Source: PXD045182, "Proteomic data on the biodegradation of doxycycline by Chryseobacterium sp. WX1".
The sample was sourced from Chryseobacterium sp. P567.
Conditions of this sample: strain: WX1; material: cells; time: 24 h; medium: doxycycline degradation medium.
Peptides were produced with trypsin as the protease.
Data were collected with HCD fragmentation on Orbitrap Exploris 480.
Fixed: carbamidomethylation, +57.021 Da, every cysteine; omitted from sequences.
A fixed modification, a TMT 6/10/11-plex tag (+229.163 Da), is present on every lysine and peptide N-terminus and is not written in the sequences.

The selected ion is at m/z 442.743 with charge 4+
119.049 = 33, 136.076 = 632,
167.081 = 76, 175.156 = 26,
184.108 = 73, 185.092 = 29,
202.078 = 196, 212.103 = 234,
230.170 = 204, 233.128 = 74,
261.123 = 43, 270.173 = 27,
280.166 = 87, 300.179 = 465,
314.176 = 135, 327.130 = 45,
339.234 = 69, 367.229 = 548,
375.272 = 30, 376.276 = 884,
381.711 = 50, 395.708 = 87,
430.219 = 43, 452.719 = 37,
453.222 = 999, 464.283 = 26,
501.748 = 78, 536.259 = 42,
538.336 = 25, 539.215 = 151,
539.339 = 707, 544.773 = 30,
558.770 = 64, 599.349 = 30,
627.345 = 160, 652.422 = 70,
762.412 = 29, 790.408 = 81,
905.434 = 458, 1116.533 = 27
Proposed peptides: {"HPYYDPNIYK": "very strong, 99%"}
PTMs: only the fixed ones
Theoretical neutral mass: 1766.9398 Da
Explained intensity: 84%
Bond coverage: 9 of 9
From protein: Polysaccharide deacetylase (EG352_10845, A0A1Z3W453)
Neutral mass: 1766.943 Da
Residues the ladder does not order: none
Explained peaks: 136.076 = immonium Y; 184.108 = int PN-CO; 212.103 = int PN; 230.170 = tag ion; 233.128 = int PY-CO; 261.123 = int PY; 270.173 = y2(2+); 314.176 = b3(2+); 327.130 = int DPN; 339.234 = a1; 367.229 = b1; 376.276 = y1; 395.708 = b4(2+); 453.222 = b5(2+); 464.283 = b2; 501.748 = b6(2+); 539.215 = int PYYD; 539.339 = y2; 558.770 = b7(2+); 599.349 = a3; 627.345 = b3; 652.422 = y3; 762.412 = a4; 790.408 = b4; 905.434 = b5; 1116.533 = b7